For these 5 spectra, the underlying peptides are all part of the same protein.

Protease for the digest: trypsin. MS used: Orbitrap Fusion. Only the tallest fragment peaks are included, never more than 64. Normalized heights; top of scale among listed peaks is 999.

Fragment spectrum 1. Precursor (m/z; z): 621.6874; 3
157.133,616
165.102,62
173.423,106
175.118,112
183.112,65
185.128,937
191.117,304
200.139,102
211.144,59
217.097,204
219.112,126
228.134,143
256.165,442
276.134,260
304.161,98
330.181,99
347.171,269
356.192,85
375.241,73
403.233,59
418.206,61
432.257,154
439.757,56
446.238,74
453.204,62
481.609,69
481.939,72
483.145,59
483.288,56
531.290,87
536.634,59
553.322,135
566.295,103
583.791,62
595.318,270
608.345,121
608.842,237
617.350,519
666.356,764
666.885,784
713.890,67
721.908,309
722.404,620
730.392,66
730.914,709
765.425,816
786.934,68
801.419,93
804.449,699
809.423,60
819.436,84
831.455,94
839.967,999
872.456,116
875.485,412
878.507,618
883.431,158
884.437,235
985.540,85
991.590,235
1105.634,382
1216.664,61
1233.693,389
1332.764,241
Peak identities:
  157.133 a2
  175.118 y1
  185.128 b2
  191.117 internal AF-CO
  200.139 internal QV-CO
  219.112 internal AF
  228.134 internal QV
  256.165 b3
  276.134 internal FQ
  304.161 y2
  347.171 internal AFQ
  356.192 internal QVQ
  375.241 a4
  403.233 b4
  418.206 internal AAFQ
  432.257 y3
  439.757 y7++
  446.238 internal AFQV
  531.290 b5
  536.634 y13+++
  553.322 y9++
  595.318 y4
  608.345 y10-H2O++
  608.842 y10-NH3++
  617.350 y10++
  666.356 y5
  666.885 y11++
  721.908 y12-H2O++
  722.404 y12-NH3++
  730.914 y12++
  765.425 y6
  804.449 y13++
  831.455 y14-NH3++
  839.967 y14++
  872.456 b8
  875.485 y15++
  878.507 y7
  985.540 b9
  991.590 y8
  1105.634 y9
  1216.664 y10-NH3
  1233.693 y10
  1332.764 y11
Interpretation: LAAFQVQNLLVAYKER (confident, 99%)

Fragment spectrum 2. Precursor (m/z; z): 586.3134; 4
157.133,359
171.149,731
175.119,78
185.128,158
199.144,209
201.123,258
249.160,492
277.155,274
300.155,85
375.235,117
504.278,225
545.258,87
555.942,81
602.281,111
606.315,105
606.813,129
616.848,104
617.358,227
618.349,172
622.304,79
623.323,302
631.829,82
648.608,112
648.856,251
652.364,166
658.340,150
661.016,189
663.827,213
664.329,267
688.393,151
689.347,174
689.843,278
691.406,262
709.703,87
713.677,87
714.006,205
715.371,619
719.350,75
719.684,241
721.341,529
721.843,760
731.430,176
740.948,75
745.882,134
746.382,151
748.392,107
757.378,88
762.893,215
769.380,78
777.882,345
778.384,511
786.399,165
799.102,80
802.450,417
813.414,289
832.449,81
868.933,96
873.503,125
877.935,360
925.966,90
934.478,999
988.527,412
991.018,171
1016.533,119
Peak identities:
  171.149 a2
  175.119 y1
  199.144 b2
  375.235 y3
  504.278 y4
  617.358 y5
  623.323 y16+++
  661.016 y17+++
  688.393 y6
  715.371 y18+++
  748.392 y19+++
  762.893 y13++
  802.450 y7
  813.414 y14++
  868.933 y15-H2O++
  877.935 y15++
  925.966 y16-NH3++
  934.478 y16++
  991.018 y17++
  1016.533 y9
Interpretation: VVYIIETHNEKDVNALETVR (confident, 99%)
Probable co-eluting peptide: ALDAALTQIEK/2 at m/z 586.83, with b2 185.128, b3 300.155, y5 618.349, y6 731.430, y8 873.503, y9 988.527

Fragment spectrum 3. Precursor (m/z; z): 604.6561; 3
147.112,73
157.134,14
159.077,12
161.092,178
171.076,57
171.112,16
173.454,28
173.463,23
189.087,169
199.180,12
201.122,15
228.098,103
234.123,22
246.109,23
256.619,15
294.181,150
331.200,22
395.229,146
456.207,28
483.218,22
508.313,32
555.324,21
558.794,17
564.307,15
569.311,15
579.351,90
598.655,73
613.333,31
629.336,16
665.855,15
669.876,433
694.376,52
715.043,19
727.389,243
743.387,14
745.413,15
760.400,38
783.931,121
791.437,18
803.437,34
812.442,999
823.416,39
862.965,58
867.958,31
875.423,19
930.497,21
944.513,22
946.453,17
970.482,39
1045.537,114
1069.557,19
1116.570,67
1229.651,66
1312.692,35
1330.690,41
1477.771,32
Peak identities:
  147.112 y1
  159.077 internal TG
  161.092 a2
  171.076 b2-H2O
  171.112 internal GL
  189.087 b2
  228.098 b3-H2O
  246.109 b3
  294.181 y2
  395.229 y3
  456.207 b5-H2O
  508.313 y4
  579.351 y5
  598.655 parent-H2O+++
  613.333 y10++
  669.876 y11++
  694.376 y6
  727.389 y12++
  783.931 y13++
  803.437 y14-H2O++
  812.442 y14++
  823.416 y7
  862.965 y15++
  970.482 y8
  1069.557 y9
Interpretation: STGLDLRVFEDAITFK (confident, 99%)

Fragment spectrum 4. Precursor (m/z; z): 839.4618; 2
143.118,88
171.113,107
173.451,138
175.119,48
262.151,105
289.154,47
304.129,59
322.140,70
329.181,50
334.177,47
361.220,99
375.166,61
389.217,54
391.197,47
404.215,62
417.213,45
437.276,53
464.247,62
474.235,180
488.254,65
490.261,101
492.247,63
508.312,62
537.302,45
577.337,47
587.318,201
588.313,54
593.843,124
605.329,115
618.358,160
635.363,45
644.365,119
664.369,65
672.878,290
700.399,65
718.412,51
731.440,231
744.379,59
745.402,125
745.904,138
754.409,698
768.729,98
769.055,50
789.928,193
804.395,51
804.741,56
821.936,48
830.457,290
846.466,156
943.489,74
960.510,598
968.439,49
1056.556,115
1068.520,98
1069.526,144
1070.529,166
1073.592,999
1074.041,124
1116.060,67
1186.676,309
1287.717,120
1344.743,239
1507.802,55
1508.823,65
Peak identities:
  143.118 a2
  171.113 b2
  175.119 y1
  262.151 y2
  304.129 internal YGT-H2O
  322.140 internal YGT
  334.177 b3
  361.220 y3
  391.197 b4
  464.247 a5
  474.235 b5-H2O
  490.261 y4
  492.247 b5
  537.302 y9++
  577.337 a6
  587.318 b6-H2O
  593.843 y10++
  605.329 b6
  618.358 y5
  635.363 y11-H2O++
  644.365 y11++
  664.369 y12-NH3++
  672.878 y12++
  700.399 b7-H2O
  718.412 b7
  731.440 y6
  745.402 y13-H2O++
  745.904 y13-NH3++
  754.409 y13++
  789.928 y14++
  830.457 parent-H2O++
  846.466 y7
  943.489 y8-NH3
  960.510 y8
  1056.556 y9-NH3
  1073.592 y9
  1186.676 y10
  1287.717 y11
  1344.743 y12
  1507.802 y13
Interpretation: VAYGTIINDIKEVSR (confident, 99%)

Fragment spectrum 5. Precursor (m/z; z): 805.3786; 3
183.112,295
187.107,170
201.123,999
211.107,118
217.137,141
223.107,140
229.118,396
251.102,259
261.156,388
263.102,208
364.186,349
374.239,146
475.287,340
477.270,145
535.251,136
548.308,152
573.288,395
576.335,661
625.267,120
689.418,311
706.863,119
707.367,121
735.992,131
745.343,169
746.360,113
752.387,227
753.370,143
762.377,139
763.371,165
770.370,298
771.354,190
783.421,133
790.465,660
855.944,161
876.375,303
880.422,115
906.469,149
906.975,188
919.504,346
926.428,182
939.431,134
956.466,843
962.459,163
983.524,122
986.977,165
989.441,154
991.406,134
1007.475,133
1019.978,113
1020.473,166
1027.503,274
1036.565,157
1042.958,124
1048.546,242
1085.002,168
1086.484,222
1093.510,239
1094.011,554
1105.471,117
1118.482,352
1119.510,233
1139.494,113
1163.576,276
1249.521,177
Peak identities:
  201.123 a2
  211.107 b2-H2O
  229.118 b2
  261.156 y2
  263.102 internal FD
  374.239 y3
  475.287 y4
  573.288 y10-H2O++
  576.335 y5
  689.418 y6
  745.343 b7-H2O
  790.465 y7
  919.504 y8
  962.459 y17++
  1019.978 y18++
  1020.473 y18++ isotope
  1048.546 y9
  1085.002 y19-NH3++
  1086.484 b10-H2O
  1093.510 y19++
  1094.011 y19++ isotope
  1163.576 y10
Interpretation: EVFDGKSPDEFDEETLTTINK (confident, 99%)

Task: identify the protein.
PucR family transcriptional regulator (CLOSTASPAR_02610, C0D029, [Clostridium] asparagiforme).

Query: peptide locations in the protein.
LAAFQVQNLLVAYKER (92-107), VVYIIETHNEKDVNALETVR (143-162), VAYGTIINDIKEVSR (217-231), EVFDGKSPDEFDEETLTTINK (278-298), STGLDLRVFEDAITFK (330-345).

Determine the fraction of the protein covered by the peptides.
The sequence coverage is 88 of 362 residues, equal to 24%.